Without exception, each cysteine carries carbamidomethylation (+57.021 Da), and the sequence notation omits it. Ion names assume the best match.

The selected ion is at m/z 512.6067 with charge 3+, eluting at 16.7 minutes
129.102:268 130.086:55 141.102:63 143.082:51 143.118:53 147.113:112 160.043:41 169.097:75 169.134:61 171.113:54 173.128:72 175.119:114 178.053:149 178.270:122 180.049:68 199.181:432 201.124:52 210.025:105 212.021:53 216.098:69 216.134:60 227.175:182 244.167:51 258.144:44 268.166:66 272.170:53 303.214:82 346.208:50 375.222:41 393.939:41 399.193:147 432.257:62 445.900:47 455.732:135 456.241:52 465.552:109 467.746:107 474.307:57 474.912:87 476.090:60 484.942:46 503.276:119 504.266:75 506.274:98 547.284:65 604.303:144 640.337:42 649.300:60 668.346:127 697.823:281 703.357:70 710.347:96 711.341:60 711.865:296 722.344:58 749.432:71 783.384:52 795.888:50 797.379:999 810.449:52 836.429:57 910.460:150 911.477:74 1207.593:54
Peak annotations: 147.113 is y1 +K; 346.208 is y3 +AQ; 474.307 is y4 +K; 749.432 is y6 +FQ; 375.222 is y6++; 504.266 is y8++ +EE; 1207.593 is y10 +AE; 604.303 is y10++; 668.346 is y11++ +K; 445.900 is y11+++; 711.865 is y12++ +S; 474.912 is y12+++; 201.124 is b2 +IS; 129.102 is y1-H2O; 130.086 is y1-NH3; 258.144 is y2-NH3; 703.357 is y12-NH3++; 640.337 is b6-H2O; 173.128 is a2
Rank 1: ISKAEEEFQKAQK (very strong, 99%)
Chemical formula: C67H110N18O23; Calculated monoisotopic mass: 1534.7991 Da; Error: -0.6 ppm; Intensity explained: 26%; Bonds covered: 8 of 12; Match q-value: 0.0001; Measured neutral mass: 1534.798 Da

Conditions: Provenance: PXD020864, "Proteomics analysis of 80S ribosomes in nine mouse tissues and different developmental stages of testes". The sample analysed here came from Mus musculus. Recorded for this sample: material: brain; time: adult; extract: 80S ribosome (monosome) proteins. Proteins were subjected to digestion with trypsin. Acquisition: HCD on Orbitrap Fusion Lumos.